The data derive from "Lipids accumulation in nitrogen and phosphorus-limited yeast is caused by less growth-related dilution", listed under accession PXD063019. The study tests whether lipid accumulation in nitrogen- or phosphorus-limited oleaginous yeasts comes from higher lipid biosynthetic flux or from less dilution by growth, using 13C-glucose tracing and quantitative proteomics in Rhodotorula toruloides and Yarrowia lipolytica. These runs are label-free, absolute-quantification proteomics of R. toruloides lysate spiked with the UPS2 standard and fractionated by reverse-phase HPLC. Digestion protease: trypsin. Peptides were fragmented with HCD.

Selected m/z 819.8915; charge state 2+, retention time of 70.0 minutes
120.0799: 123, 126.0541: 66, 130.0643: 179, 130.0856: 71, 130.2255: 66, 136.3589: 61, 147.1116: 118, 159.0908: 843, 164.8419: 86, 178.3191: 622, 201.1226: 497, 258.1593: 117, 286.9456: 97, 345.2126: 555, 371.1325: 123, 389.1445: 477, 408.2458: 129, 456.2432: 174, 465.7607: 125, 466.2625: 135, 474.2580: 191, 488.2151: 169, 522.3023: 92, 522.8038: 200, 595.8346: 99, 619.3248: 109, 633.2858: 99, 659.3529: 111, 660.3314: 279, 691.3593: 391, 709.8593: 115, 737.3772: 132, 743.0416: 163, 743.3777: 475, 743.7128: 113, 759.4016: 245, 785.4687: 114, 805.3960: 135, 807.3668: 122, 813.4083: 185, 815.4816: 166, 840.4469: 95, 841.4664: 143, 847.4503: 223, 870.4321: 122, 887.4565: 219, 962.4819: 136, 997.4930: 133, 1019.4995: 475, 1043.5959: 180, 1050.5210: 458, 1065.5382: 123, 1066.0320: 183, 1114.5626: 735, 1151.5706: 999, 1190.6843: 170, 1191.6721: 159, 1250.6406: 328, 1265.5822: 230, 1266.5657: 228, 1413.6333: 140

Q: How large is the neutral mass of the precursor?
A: Applying (m/z − 1.00728) × 2 yields 1637.768 Da.

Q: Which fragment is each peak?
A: 1151.5706 is y9, 159.0908 is imm(W), 345.2126 is y3, 389.1445 is b3, 1050.5210 is y8, 1250.6406 is y10, 660.3314 is y5, 759.4016 is y6, 887.4565 is y7, 474.2580 is y4, 456.2432 is y4-H2O, 488.2151 is b4, 371.1325 is b3-H2O, 870.4321 is y7-NH3, 147.1116 is y1, 709.8593 is y11-H2O 2+, 130.0856 is y1-NH3

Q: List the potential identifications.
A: SDWVTYQVWEPTK
Estimated probability: 0.99